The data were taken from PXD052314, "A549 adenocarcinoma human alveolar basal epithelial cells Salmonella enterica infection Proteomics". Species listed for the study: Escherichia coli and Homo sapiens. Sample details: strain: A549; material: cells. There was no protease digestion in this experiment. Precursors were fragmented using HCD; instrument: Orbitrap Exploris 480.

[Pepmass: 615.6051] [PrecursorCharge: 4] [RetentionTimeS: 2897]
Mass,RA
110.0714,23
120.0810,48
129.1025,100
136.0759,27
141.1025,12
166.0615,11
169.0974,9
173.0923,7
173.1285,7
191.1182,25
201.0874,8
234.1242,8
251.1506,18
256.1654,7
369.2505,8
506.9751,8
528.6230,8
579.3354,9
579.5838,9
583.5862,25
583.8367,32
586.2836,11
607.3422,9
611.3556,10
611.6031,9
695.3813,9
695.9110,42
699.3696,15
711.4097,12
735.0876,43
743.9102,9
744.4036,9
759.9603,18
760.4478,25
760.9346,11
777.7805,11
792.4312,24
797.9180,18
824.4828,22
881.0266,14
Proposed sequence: GAKAEEILEKGLKVREYELRK - probable, 90%
Modified residues: none | Chemical formula: C109H187N31O33 | Monoisotopic mass: 2458.3908 Da | Mass error: +0.2 ppm | Precursor neutral mass: 2458.391 Da | Stretches of unproven order: G1-A2, G11-K21
Fragment assignments: 129.1025 y1-H2O, 120.0810 b3-H2O^2, 735.0876 y18^3, 695.9110 y11^2, 136.0759 imm(Y), 824.4828 y13^2, 759.9603 y12^2, 699.3696 b7, 881.0266 y14^2, 711.4097 y17^3, 777.7805 y19^3, 586.2836 b6, 611.3556 precursor-NH3^4, 611.6031 precursor-NH3^4 iso1, 506.9751 y12^3